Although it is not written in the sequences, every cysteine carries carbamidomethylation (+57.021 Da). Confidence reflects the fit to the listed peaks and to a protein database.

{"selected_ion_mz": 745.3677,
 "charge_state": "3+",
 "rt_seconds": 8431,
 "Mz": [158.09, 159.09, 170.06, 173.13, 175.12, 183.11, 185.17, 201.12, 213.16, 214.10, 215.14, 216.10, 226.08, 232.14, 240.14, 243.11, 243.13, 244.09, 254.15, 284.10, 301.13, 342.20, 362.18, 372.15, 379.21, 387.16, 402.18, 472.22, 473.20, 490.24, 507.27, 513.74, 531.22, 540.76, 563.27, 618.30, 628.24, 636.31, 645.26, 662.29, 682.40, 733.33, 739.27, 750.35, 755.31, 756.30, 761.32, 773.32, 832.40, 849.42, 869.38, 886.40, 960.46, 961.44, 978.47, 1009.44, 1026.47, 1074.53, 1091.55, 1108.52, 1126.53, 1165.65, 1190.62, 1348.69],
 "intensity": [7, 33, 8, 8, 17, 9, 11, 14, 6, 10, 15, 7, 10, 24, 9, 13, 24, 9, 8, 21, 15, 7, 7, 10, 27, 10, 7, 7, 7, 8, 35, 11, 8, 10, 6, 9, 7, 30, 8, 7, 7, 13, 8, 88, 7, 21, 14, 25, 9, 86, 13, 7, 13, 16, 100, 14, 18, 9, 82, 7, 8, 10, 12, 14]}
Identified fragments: y_1 at 175.12, y_2 at 232.14, y_3 at 379.21, y_4 at 507.27, y_5 at 636.31, y_6 at 750.35, y_7 at 849.42, y_8 at 978.47, y_9 at 1091.55, y_10 at 1190.62, y_12 at 1348.69, b_2 at 301.13, b_3 at 402.18, b_4 at 531.22, b_5 at 645.26, b_6 at 773.32, b_7 at 886.40, y_1-17 at 158.09, y_3-17 at 362.18, y_4-17 at 490.24, y_5-18 at 618.30, y_6-17 at 733.33, y_7-17 at 832.40, y_8-18 at 960.46, y_8-17 at 961.44, y_9-17 at 1074.53, b_2-17 at 284.10, b_5-17 at 628.24, b_6-18 at 755.31, b_6-17 at 756.30, b_7-17 at 869.38, b_9-18 at 1026.47, int(TV-28) at 173.13, int(TV-18) at 183.11, int(VI-28) at 185.17, int(TV) at 201.12, int(VI) at 213.16, int(IE-28) at 215.14, int(NT) at 216.10, int(EN-18) at 226.08, int(NQ) at 243.11, int(IE) at 243.13, int(EN) at 244.09, int(VIE) at 342.20, int(ENQ) at 372.15, int(TENQ) at 473.20, imm W at 159.09
What it could be: {"WNTENQLGTVIEVNEQFGR": "confident, 99%"}
Formula: C97H148N28O33 | Error: +2.2 ppm | Share of listed intensity explained: 86% | Backbone bonds with an ion: 16 of 18 | Protein's organism: Caenorhabditis elegans | Order not fixed by the main ion series: W1-N2, G8-T9

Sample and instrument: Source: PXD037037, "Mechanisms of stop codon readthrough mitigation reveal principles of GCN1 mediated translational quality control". Species in the dataset: Caenorhabditis elegans and Homo sapiens. The proteins had been digested by trypsin. Mass spectrometer Q Exactive HF, fragmentation HCD.